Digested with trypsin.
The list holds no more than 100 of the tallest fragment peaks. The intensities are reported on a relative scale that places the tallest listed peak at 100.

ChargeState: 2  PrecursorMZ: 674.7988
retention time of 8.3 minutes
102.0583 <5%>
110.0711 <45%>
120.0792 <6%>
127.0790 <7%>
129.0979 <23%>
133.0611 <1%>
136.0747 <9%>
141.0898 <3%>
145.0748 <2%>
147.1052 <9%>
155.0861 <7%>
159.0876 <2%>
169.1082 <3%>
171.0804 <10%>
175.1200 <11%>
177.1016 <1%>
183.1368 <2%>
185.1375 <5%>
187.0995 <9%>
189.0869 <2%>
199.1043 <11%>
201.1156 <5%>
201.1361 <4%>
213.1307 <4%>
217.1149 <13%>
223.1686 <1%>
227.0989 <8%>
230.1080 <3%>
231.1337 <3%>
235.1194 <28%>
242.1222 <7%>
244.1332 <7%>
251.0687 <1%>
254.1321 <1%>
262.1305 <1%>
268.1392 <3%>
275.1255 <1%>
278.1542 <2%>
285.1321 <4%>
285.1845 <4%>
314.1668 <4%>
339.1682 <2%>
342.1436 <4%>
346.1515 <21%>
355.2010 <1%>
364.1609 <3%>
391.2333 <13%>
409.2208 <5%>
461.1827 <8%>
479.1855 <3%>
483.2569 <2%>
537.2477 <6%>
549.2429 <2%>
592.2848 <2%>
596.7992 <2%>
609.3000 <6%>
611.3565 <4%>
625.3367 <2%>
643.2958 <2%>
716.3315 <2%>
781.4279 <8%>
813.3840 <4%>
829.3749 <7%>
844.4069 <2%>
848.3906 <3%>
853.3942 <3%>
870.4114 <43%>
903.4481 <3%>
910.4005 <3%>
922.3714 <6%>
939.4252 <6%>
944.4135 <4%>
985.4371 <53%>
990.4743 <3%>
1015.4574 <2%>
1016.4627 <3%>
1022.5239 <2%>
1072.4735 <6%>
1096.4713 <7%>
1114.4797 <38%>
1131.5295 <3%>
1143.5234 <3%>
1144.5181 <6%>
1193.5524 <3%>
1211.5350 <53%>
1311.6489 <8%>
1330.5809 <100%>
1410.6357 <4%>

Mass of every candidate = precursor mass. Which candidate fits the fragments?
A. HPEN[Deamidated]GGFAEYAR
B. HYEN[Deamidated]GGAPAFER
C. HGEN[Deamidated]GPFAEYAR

A, i.e. HPEN[Deamidated]GGFAEYAR. Matched b and y ion counts: 11 for A, 2 for B and 4 for C.

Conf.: almost certain
Peak annotations:
110.0711 → Imm-H
120.0792 → Imm-F
136.0747 → Imm-Y
175.1200 → y(1)
235.1194 → b(2)
346.1515 → b(3)-H2O
364.1609 → b(3)
409.2208 → y(3)
461.1827 → b(4)-H2O
479.1855 → b(4)
609.3000 → y(5)
813.3840 → y(7)
870.4114 → y(8)
922.3714 → b(9)-H2O
985.4371 → y(9)
1096.4713 → y(10)-H2O
1114.4797 → y(10)
1211.5350 → y(11)